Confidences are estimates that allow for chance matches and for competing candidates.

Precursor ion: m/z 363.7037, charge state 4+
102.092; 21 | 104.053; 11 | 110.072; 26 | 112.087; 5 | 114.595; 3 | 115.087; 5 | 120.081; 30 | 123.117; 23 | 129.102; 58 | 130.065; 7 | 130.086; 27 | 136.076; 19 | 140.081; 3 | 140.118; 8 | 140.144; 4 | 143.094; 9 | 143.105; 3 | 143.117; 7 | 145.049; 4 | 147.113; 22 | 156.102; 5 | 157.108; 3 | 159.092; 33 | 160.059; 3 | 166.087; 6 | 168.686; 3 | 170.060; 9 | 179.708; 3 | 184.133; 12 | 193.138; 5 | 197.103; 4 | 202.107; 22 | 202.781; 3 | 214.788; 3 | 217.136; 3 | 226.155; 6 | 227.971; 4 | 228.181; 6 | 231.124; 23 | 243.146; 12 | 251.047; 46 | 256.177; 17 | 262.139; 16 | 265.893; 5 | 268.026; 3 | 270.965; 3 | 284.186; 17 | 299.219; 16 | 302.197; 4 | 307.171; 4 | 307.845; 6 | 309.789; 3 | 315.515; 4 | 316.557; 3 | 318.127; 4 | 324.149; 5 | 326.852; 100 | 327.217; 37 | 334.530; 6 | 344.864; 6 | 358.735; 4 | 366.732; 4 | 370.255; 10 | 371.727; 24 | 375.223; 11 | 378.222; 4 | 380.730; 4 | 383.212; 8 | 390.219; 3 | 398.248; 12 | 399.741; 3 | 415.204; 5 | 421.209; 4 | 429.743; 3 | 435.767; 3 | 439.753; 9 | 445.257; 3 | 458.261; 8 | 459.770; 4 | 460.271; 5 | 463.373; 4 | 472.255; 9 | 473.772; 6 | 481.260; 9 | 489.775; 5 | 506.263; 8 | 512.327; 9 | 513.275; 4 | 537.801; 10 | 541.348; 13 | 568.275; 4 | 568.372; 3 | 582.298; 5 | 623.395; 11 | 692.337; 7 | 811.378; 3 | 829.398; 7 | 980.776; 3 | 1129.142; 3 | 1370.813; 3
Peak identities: 147.113 is y1, 262.139 is y2, 375.223 is y3, 506.263 is y4, 692.337 is y5, 829.398 is y6, 415.204 is y6^2+, 256.177 is b2, 327.217 is b3, 398.248 is b4, 623.395 is b6, 380.730 is b7^2+, 473.772 is b8^2+, 129.102 is y1-H2O, 130.086 is y1-NH3, 811.378 is y6-H2O, 120.081 is b2-NH3^2+, 371.727 is b7-H2O^2+, 228.181 is a2, 299.219 is a3, 370.255 is a4, 104.053 is imm M, 110.072 is imm H, 112.087 is imm R-NH3, 159.092 is imm W
Putative peptide: RVAAPKHWMLDK, 0.99
Modified residues: none
Chemical formula: C66H106N20O15S
Error: -0.7 ppm
Share of listed intensity explained: 40%
Bonds covered: 9 of 11
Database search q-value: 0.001

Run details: This one is from Homo sapiens. Recorded for this sample: material: kidney tumour tissue; clinical group: renal cell carcinoma; extract: HLA class I immunopeptides (W6/32 immunoprecipitation); fraction: 2. Prep note: protease digestion skipped. The instrument in this experiment was Q Exactive HF.